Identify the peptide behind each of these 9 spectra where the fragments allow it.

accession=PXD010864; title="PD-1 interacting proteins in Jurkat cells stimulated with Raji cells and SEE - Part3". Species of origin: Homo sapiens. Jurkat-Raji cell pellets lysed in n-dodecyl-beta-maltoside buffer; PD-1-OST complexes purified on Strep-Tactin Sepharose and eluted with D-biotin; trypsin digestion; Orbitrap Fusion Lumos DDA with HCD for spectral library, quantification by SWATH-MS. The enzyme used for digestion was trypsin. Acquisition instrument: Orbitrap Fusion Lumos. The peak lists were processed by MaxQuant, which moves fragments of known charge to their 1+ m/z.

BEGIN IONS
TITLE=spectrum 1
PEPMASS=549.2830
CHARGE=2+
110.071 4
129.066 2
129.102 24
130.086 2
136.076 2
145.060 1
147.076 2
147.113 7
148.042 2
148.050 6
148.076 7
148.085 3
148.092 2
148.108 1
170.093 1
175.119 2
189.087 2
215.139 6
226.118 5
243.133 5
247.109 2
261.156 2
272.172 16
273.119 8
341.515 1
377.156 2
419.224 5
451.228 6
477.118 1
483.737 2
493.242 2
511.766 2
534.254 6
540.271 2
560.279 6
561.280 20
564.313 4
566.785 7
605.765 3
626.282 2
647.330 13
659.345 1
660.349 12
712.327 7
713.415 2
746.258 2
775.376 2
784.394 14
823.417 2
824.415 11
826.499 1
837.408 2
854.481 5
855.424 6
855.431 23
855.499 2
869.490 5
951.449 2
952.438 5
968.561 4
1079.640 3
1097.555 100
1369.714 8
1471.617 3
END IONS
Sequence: LEAHIDSANK, 0.99
Ion assignments:
imm. H 110.071
y_1-H2O 129.102
y_1-NH3 130.086
y_1 147.113
a_2 215.139
b_2 243.133
y_2 261.156
int SAN 273.119
y_4 419.224
b_4 451.228
y_9-H2O^2 483.737
y_5 534.254
b_5 564.313
y_6 647.330
y_7 784.394
b_8 837.408
y_8 855.431
b_9 951.449
parent 1097.555

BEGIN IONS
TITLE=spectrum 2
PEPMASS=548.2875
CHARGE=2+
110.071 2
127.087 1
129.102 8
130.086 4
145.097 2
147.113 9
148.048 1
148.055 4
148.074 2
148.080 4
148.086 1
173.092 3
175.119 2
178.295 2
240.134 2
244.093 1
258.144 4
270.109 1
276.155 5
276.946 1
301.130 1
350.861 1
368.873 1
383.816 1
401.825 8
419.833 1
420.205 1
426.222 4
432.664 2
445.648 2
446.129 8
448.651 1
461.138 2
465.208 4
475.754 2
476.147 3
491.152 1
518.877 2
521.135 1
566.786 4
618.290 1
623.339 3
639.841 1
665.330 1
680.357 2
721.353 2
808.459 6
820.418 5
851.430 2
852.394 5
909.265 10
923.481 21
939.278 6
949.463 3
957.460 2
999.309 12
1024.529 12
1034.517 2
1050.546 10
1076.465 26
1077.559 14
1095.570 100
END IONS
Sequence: ATDK[Carbamidomethyl]TFVEK, 0.75
Ion assignments:
y_1-H2O 129.102
y_1-NH3 130.086
a_2 145.097
y_1 147.113
b_2 173.092
y_2-H2O 258.144
b_3-H2O 270.109
y_2 276.155
y_5 623.339
b_6 721.353
y_6 808.459
b_7 820.418
y_7 923.481
b_8 949.463
y_8 1024.529
parent 1095.570

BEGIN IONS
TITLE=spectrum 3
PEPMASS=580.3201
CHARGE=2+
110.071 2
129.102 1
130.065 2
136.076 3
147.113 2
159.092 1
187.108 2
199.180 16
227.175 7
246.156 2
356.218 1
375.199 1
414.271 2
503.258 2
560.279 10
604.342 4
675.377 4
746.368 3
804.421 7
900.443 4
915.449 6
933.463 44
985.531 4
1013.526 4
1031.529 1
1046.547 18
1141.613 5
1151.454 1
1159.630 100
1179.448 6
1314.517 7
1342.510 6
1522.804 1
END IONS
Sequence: not identified

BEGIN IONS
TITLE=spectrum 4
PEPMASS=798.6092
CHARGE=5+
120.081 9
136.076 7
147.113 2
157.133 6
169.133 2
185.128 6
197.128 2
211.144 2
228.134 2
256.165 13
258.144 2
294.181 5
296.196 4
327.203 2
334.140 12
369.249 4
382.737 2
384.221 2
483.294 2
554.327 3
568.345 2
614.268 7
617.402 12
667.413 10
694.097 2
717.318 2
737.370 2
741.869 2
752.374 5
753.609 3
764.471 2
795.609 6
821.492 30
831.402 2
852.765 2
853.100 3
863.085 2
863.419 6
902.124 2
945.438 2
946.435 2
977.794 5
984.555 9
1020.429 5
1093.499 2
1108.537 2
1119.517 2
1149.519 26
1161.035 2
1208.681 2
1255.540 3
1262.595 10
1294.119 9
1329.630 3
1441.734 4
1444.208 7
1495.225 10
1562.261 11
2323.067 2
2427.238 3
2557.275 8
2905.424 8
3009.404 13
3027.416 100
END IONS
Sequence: AIAIAAGVPVVPGTDAPITSLHEAHEFSNTYGFPIIFK + a calcium ion in place of two protons (+37.947 Da) (site open), 0.40
Ion assignments:
imm. F 120.081
imm. Y 136.076
y_1 147.113
a_2 157.133
int VP-CO 169.133
b_2 185.128
int VP 197.128
int PI 211.144
int AGV 228.134
b_3 256.165
y_2 294.181
int VPV 296.196
int AIAA 327.203
b_4 369.249
y_6^2 382.737
b_7 568.345
y_5 617.402
b_8 667.413
b_9 764.471
y_7 821.492
b_26^3 852.765
b_26^3 M+1 853.100
y_8 984.555
b_16 1441.734
b_29-NH3^2 1444.208
b_25 2427.238
y_27-H2O 3009.404
y_27 3027.416

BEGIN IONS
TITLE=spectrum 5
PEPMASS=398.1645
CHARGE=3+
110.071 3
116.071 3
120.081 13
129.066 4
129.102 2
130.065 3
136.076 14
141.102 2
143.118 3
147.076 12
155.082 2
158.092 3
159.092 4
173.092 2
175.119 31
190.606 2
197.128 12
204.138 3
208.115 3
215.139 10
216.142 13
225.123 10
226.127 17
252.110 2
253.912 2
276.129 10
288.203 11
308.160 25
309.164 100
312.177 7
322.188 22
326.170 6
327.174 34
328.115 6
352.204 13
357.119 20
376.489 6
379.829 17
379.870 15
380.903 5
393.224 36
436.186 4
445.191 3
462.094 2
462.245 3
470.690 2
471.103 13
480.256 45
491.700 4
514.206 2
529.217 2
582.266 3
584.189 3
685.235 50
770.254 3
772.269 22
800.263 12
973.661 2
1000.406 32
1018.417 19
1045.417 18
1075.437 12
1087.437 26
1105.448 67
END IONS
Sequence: SSEEIESAFR plus a calcium ion in place of two protons (+37.947 Da), site not determined, 0.90
Ion assignments:
imm. F 120.081
a_2 147.076
y_1-NH3 158.092
y_1 175.119
y_2 322.188
y_3 393.224
y_7-H2O^2 436.186
y_7^2 445.191
y_4-H2O 462.245
b_4 471.103
y_4 480.256
b_5 584.189
a_7 772.269
b_7 800.263
y_8-H2O 1000.406
y_8 1018.417
y_9-H2O 1087.437
y_9 1105.448

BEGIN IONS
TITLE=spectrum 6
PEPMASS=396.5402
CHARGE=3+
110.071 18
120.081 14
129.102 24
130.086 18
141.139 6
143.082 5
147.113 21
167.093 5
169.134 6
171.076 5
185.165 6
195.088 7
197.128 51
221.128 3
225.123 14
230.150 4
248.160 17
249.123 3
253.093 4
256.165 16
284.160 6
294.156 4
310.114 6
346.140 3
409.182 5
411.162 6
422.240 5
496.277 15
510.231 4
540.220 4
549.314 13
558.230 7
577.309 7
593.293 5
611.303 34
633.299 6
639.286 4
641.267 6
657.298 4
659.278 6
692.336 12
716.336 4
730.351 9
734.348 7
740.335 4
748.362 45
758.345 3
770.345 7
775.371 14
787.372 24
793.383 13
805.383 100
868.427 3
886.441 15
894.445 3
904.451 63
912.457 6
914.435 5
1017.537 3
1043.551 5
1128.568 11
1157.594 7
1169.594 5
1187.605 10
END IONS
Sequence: S[Dehydrated]TLVGHDTFTK, 0.55; else ST[Dehydrated]LVGHDTFTK, 0.35
The site of the modification is ambiguous.
Ion assignments, taking the likeliest candidate:
imm. H 110.071
imm. F 120.081
y_1-H2O 129.102
y_1-NH3 130.086
a_2 143.082
y_1 147.113
int GH-CO 167.093
b_2 171.076
int GH 195.088
int TF-CO 221.128
y_2-H2O 230.150
y_2 248.160
int TF 249.123
int HD 253.093
a_3 256.165
b_3 284.160
int VGH 294.156
int GHD 310.114
int VGHD 409.182
int GHDT 411.162
b_5-H2O 422.240
y_4 496.277
a_6 549.314
b_6 577.309
y_5-H2O 593.293
y_5 611.303
b_7 692.336
y_6-H2O 730.351
y_6 748.362
b_8-H2O 775.371
y_7-H2O 787.372
b_8 793.383
y_7 805.383
y_8-H2O 886.441
y_8 904.451
y_9 1017.537
parent 1187.605

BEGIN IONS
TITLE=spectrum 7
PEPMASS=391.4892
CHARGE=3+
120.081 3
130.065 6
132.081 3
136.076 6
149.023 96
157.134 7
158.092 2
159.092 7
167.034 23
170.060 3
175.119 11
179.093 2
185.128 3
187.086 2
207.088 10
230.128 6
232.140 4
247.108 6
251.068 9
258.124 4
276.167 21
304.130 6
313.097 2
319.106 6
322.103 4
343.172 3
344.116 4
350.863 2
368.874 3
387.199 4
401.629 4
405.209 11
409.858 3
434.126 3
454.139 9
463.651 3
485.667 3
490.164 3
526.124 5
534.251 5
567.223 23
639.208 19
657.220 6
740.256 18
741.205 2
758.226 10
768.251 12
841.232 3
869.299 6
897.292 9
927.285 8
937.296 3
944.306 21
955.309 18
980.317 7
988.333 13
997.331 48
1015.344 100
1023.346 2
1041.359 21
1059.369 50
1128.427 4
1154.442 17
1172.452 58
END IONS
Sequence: IAWDDEETR plus a calcium ion in place of two protons (+37.947 Da), site not determined, 0.90
Ion assignments:
a_2 157.134
y_1-NH3 158.092
imm. W 159.092
y_1 175.119
b_2 185.128
y_2 276.167
y_5^2 344.116
y_3-H2O 387.199
y_6^2 401.629
y_3 405.209
y_7-H2O^2 485.667
int AWDD[Cation:Ca] 526.124
y_4 534.251
b_5 639.208
a_6 740.256
b_6 768.251
a_7 869.299
b_7 897.292
y_7 988.333
y_8-H2O 1041.359
y_8 1059.369
parent 1172.452

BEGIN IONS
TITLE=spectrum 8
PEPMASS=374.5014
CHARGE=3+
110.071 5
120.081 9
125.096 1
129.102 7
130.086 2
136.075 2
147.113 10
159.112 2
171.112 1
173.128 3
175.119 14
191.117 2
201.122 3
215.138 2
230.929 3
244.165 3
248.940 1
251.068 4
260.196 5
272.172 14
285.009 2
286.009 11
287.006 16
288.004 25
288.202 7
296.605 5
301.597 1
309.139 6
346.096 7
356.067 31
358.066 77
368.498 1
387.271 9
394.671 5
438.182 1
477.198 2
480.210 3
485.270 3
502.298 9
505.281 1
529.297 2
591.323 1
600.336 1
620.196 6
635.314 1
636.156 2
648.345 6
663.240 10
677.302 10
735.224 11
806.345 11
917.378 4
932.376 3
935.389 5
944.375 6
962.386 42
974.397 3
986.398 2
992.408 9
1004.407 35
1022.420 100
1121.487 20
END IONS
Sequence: VSEEHDVLR with a calcium ion in place of two protons (+37.947 Da) (unlocalised), 0.90
Ion assignments:
imm. H 110.071
a_2 159.112
y_1 175.119
y_2 288.202
b_5-H2O^2 301.597
parent-H2O^3 368.498
y_3 387.271
y_6-H2O^2 394.671
y_4-NH3 485.270
y_4 502.298
b_5 620.196
b_6 735.224
y_6 806.345
y_7-H2O 917.378
y_7 935.389
y_8-H2O 1004.407
y_8 1022.420
parent 1121.487

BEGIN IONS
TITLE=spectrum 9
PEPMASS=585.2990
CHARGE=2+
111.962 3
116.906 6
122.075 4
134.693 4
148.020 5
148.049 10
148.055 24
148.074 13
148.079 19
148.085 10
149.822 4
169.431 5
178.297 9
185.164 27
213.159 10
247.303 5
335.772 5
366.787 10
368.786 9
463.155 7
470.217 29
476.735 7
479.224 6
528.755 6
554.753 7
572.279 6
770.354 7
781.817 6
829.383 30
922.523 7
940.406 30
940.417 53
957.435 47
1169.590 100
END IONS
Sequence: LVQEQGSH[Carbamidomethyl]SK, 0.35
Ion assignments:
a_2 185.164
b_2 213.159
y_8-H2O^2 470.217
y_8^2 479.224
y_9^2 528.755
y_5 572.279
y_7 829.383
y_8-NH3 940.417
y_8 957.435
parent 1169.590